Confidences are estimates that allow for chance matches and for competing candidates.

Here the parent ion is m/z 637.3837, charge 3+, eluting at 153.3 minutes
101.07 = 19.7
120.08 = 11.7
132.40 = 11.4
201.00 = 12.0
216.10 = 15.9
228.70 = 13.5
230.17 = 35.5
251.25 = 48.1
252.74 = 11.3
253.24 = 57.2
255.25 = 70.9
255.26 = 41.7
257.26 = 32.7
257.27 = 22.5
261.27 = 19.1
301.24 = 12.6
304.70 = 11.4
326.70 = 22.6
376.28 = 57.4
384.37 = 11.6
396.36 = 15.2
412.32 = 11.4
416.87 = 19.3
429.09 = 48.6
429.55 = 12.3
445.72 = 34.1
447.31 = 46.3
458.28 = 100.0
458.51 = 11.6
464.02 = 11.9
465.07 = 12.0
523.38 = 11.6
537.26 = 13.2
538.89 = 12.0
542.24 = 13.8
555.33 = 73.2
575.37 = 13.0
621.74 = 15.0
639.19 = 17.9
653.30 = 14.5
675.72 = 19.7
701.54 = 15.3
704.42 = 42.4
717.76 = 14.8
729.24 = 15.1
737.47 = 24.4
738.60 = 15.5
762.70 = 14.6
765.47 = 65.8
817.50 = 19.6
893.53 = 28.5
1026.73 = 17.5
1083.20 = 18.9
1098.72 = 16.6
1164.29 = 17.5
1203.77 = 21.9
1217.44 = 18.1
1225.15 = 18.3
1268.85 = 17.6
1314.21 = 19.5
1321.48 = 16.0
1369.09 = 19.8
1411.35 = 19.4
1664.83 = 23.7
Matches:
1. [TMT6plex]-VEPPLQSLLEQAK[TMT6plex] | 99%
Elemental formula: C81[13C]8H150N18[15N]2O25 | Calculated monoisotopic mass: 1909.1290 Da | Precursor mass error: +0.1 ppm | Backbone bonds with an ion: 9 of 12 | Source protein: Heat shock protein 4b (A0A3Q2DAN5) | Location: 317-329 | Precursor neutral mass: 1909.129 Da | Order not shown by the fragments: V1-E2, P4-L5, S7-L8
Peak identities: Q immonium 101.07, intact tag 230.17, a1 301.24, y1 376.28, y2 447.31, b2 458.28, b3 555.33, y3 575.37, y4 704.42, a5 737.47, b5 765.47, y5 817.50, b6 893.53

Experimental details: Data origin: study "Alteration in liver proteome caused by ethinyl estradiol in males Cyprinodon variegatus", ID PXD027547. The origin of the sample is Cyprinodon variegatus. Recorded for this sample: run type: fraction series; material: liver; sex: male; TMT mix: 5 ethinyl estradiol 100 ng/L pools and 5 solvent control (DMSO) pools; time: 7 days exposure. Enzyme used for proteolysis: trypsin. What were the spectra measured on? LTQ Orbitrap Elite.